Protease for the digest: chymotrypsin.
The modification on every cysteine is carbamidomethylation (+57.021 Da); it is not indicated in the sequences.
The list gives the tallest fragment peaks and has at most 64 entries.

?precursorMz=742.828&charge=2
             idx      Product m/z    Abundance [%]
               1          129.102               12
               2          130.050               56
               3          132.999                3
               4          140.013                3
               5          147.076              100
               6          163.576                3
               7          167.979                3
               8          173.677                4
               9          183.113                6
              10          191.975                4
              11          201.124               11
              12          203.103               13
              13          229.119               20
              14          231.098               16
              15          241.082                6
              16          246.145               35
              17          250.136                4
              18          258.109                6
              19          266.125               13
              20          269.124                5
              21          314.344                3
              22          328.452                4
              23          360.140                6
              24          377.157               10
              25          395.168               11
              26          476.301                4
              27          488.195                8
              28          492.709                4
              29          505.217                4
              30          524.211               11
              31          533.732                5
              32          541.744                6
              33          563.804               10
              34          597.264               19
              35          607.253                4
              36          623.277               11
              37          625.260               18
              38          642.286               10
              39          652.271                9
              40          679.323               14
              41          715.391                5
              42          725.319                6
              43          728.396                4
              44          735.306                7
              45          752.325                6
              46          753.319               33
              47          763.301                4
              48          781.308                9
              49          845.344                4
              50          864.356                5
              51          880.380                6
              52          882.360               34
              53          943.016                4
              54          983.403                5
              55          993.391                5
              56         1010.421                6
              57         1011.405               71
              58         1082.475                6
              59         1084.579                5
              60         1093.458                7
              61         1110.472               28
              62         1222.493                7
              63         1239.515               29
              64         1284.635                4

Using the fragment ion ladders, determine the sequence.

The 2+ precursor at m/z 742.828 corresponds to a neutral mass of 1483.641 Da.

In the b series, reading runs from the N-terminus and begins at a proton (1.007):
b2 231.098: +230.091 = a mass that would fit E + T, or M + V
b3 360.140: +129.042 = E
b4 488.195: +128.055 = Q
b5 625.260: +137.065 = H
b6 753.319: +128.059 = Q
b7 882.360: +129.041 = E
b8 1011.405: +129.045 = E
b9 1110.472: +99.067 = V
b10 1239.515: +129.043 = E
Mass difference, last b ion to MH+ minus H2O: 227.12 = a mass that would fit A + R, or L/I + N, or Q + V

Combined: {230.091}EQHQEEVE{227.12}. These steps give only the mass of each gap.

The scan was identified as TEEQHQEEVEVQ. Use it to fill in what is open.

TE weighs 230.090, for the gap of 230.091.
VQ weighs 227.127, for the gap of 227.12.
Calculated mass 1483.643 Da; observed 1483.641 Da.

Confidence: 99%
Assignments:
ion	m/z
y1-17	130.050
y1	147.076
a2	203.103
y2-17	229.119
b2	231.098
y2	246.145
int EQ	258.109
int QH	266.125
b3	360.140
int EQH-18	377.157
int EQH	395.168
b4	488.195
int EEQH	524.211
a5	597.264
b5-18	607.253
b5	625.260
a6	725.319
b6-18	735.306
b6	753.319
b7-18	864.356
b7	882.360
a8	983.403
b8-18	993.391
b8	1011.405
a9	1082.475
b9	1110.472
b10-17	1222.493
b10	1239.515